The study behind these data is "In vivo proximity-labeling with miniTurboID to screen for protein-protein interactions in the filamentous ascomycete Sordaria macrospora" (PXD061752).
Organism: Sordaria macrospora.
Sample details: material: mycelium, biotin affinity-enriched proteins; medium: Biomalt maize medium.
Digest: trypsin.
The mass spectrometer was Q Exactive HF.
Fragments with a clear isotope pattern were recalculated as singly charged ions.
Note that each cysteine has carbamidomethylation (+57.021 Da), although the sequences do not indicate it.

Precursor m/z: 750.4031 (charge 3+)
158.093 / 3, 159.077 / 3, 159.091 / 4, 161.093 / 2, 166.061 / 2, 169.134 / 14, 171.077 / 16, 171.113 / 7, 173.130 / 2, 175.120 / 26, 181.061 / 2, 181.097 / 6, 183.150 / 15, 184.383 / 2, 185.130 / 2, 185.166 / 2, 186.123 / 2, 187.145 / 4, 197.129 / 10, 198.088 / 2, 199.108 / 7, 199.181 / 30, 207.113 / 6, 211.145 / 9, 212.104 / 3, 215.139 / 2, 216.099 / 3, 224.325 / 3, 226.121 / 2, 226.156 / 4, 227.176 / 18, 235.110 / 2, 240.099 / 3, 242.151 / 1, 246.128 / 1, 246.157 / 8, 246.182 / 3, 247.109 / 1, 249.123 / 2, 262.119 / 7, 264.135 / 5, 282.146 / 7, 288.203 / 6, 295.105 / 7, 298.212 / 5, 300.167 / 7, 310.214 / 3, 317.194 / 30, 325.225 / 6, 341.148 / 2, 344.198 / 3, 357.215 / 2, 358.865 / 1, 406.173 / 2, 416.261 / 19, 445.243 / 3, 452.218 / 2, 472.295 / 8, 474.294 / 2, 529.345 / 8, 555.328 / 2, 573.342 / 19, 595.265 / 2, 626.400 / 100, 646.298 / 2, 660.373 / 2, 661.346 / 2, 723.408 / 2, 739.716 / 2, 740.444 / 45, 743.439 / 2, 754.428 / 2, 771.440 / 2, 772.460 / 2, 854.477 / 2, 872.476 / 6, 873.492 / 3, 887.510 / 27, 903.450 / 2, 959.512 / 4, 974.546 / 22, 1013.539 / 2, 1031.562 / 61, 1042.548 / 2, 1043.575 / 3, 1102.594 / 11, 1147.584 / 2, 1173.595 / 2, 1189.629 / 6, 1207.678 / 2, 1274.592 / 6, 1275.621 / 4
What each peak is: 175.120 is y1 +R, 246.157 is y2 +A, 317.194 is y3 +A, 416.261 is y4 +V, 529.345 is y5 +I, 626.400 is y6 +P, 740.444 is y7 +N, 887.510 is y8 +F, 974.546 is y9 +S, 1031.562 is y10 +G, 1102.594 is y11 +A, 1189.629 is y12 +S, 226.156 is b2 +KP, 325.225 is b3 +V, 472.295 is b4 +F, 573.342 is b5 +T, 771.440 is b7 +PT, 872.476 is b8 +T, 959.512 is b9 +S, 1147.584 is b11 +TS, 158.093 is y1-NH3, 300.167 is y3-NH3, 723.408 is y7-NH3, 1013.539 is y10-H2O, 555.328 is b5-H2O, 854.477 is b8-H2O, 1042.548 is b10-H2O, 159.077 is internal SA, 169.134 is internal PV-CO, 171.113 is internal VA, 181.097 is internal TP-H2O, 183.150 is internal PI-CO, 197.129 is internal PV, 198.088 is internal SAG-H2O, 199.108 is internal TP, 207.113 is internal SF-CO, 211.145 is internal PI, 212.104 is internal NP, 216.099 is internal SAG, 235.110 is internal SF, 242.151 is internal VAA, 249.123 is internal FT, 262.119 is internal FN, 310.214 is internal PIV, 344.198 is internal PVF, 406.173 is internal GSFN, 445.243 is internal PVFT
Interpretation: KPVFTPTTSTSAGSFNPIVAAR
How sure: very strong
Theoretical neutral mass: 2248.1852 Da
Mass error: +1.0 ppm
Intensity explained: 75%
Backbone bonds with an ion: 19 of 21
Residues the ladder does not order: K1-P2, P6-T7